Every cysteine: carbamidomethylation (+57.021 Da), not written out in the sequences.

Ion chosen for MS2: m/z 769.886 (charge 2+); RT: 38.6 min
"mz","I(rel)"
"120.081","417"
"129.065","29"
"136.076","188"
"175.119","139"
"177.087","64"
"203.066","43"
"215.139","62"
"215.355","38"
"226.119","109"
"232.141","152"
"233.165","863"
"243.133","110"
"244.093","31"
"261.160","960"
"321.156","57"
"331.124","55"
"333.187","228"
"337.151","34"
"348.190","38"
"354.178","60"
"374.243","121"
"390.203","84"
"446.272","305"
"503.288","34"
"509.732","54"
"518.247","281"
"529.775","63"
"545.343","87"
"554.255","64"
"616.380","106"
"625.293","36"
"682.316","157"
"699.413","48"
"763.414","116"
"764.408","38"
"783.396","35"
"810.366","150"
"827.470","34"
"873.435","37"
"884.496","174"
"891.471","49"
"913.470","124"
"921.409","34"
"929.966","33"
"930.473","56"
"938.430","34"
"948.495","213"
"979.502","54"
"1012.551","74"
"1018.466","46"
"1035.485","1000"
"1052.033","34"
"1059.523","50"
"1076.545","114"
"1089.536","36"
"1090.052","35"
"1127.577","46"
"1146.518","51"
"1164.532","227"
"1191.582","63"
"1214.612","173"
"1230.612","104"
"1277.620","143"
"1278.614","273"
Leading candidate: FLSDQGQM[Oxidation]AVLTGR
Conf.: 99%
Alternatives: none in contention
PTMs: oxidation on M8
Monoisotopic mass: 1537.7559 Da
Backbone bonds with an ion: 12 of 13
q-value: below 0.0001
Neutral mass: 1537.757 Da
Assigned peaks: 120.08 is F immonium | 175.12 is y1 | 203.07 is internal-SD | 215.14 is internal-LT | 232.14 is y2 | 233.17 is a2 | 244.09 is internal-DQ | 261.16 is b2 | 331.12 is internal-SDQ | 333.19 is y3 | 348.19 is b3 | 446.27 is y4 | 529.78 is y10-H2O²⁺ | 545.34 is y5 | 616.38 is y6 | 699.41 is y7-CH4SO | 763.41 is y7 | 827.47 is y8-CH4SO | 884.50 is y9-CH4SO | 891.47 is y8 | 930.47 is y9-H2O | 948.50 is y9 | 1012.55 is y10-CH4SO | 1059.52 is y10-NH3 | 1076.55 is y10 | 1127.58 is y11-CH4SO | 1191.58 is y11 | 1214.61 is y12-CH4SO | 1278.61 is y12
Probable co-eluting peptide: IFIEPQQGASYER (2+, m/z 769.39): 374.24 is b3 | 503.29 is b4 | 554.26 is y4 | 625.29 is y5 | 682.32 is y6 | 938.43 is y8 | 1035.49 is y9 | 1164.53 is y10 | 1277.62 is y11

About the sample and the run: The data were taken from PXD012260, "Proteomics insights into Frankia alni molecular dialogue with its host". Sample origin: Frankia alni ACN14a. Conditions of this sample: strain: ACN14a. Digestion was done with trypsin. Spectrometer: Q Exactive.